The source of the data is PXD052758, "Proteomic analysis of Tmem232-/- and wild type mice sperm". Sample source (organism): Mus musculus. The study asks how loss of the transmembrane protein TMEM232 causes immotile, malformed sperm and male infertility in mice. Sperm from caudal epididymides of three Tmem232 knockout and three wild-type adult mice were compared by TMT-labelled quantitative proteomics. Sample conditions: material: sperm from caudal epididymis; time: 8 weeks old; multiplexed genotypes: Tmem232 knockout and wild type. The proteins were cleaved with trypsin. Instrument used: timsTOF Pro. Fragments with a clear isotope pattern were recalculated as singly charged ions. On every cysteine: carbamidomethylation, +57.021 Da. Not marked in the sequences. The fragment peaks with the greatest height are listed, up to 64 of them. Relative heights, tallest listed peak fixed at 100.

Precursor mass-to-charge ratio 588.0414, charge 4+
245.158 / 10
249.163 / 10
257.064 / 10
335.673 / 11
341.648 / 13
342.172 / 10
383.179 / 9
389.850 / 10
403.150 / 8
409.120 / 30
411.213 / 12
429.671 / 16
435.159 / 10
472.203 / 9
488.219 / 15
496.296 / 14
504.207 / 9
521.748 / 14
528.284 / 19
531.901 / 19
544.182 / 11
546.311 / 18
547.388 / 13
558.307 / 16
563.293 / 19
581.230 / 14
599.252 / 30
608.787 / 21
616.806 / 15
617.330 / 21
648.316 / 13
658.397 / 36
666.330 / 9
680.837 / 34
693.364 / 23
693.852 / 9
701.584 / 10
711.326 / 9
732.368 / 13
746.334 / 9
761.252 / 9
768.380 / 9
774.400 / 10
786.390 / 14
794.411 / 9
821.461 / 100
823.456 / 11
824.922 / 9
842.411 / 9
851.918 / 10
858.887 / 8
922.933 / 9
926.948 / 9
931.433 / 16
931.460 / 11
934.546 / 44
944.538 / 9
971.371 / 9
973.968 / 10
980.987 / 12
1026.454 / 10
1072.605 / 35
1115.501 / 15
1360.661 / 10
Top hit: YKPVCNQVECHLYLNQRK 99%
Mods: only the fixed ones
Formula: C102H161N31O29S2
Mass error: -6.5 ppm
Share of listed intensity explained: 32%
Bond coverage: 9 of 17
Neutral mass: 2348.136 Da
Matched peaks:
658.397  y5
821.461  y6
934.546  y7
411.213  y9(3+)
1360.661  y10
680.837  y10(2+)
794.411  y12(2+)
931.433  y14(2+)
980.987  y15(2+)
648.316  b5
528.284  y4-NH3
842.411  y13-H2O(2+)
922.933  y14-NH3(2+)